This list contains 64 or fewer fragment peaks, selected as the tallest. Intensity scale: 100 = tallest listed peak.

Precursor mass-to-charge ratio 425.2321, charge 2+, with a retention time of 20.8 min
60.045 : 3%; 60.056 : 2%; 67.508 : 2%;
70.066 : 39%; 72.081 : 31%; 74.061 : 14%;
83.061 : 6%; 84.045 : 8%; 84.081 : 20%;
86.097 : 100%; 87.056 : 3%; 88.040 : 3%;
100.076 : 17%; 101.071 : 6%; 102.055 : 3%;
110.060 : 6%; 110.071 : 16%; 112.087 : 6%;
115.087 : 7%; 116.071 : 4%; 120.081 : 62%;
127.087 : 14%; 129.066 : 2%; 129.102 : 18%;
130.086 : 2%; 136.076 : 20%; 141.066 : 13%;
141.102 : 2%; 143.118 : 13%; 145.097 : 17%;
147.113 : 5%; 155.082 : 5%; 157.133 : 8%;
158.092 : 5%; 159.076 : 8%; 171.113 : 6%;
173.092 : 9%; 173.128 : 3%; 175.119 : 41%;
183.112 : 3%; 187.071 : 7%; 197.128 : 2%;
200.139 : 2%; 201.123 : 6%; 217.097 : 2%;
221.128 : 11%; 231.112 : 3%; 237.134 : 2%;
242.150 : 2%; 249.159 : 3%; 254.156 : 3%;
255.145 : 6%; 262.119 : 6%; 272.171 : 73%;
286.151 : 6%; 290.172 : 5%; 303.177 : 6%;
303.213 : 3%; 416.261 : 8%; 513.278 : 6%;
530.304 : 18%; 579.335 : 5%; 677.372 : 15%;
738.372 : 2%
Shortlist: {"ATFNLQR": 0.99}
Precursor error: -0.9 ppm
Bond coverage: 5 of 6
Precursor neutral mass: 848.450 Da
Order not shown by the fragments: A1-T2
Annotated peaks: y1 = 175.119; y2 = 303.177; y3 = 416.261; y4 = 530.304; y5 = 677.372; b2 = 173.092; y1-NH3 = 158.092; y2-NH3 = 286.151; y4-NH3 = 513.278; b2-H2O = 155.082; a2 = 145.097; T immonium = 74.061; Q-NH3 immonium = 84.045; L/I immonium = 86.097; N immonium = 87.056; Q immonium = 101.071; R-NH3 immonium = 112.087; F immonium = 120.081

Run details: Peptides were produced with trypsin as the protease. Frag. method: HCD.